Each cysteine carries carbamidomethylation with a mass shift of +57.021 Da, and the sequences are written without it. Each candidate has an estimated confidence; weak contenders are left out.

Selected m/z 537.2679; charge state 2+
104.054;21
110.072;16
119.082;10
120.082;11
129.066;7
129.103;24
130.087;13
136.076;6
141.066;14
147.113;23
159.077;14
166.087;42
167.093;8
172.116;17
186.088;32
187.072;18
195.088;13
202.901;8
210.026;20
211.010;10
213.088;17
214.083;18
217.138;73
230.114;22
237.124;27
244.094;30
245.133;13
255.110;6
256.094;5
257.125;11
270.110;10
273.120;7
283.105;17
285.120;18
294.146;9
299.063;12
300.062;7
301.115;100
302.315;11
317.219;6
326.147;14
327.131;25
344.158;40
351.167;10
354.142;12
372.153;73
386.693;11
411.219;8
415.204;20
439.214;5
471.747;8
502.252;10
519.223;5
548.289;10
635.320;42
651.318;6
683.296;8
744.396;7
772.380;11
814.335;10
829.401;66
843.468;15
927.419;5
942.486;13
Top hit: MLGHSACGLK
Conf.: firm
Modifications: only the fixed ones
Chemical formula: C44H76N14O13S2
Calculated monoisotopic mass: 1072.5158 Da
Error: +5.1 ppm
Explained intensity: 34%
Cleavages seen: 8 of 9
Protein match: NLR family pyrin domain containing 13 (NLRP13, G3MYV6)
Taxon: Bos taurus
Fragment assignments: 147.11 -> y1, 317.22 -> y3, 548.29 -> y5, 635.32 -> y6, 772.38 -> y7, 386.69 -> y7^2+, 829.40 -> y8, 415.20 -> y8^2+, 942.49 -> y9, 471.75 -> y9^2+, 245.13 -> b2, 439.21 -> b4, 814.34 -> b8, 927.42 -> b9, 129.10 -> y1-18, 130.09 -> y1-17, 217.14 -> a2, 411.22 -> a4, 104.05 -> imm M, 110.07 -> imm H

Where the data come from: Origin (species): Bos taurus. Experimental condition: material: in vitro matured oocytes (pool of 200). Enzyme used for proteolysis: trypsin. Acquisition was done on Q Exactive.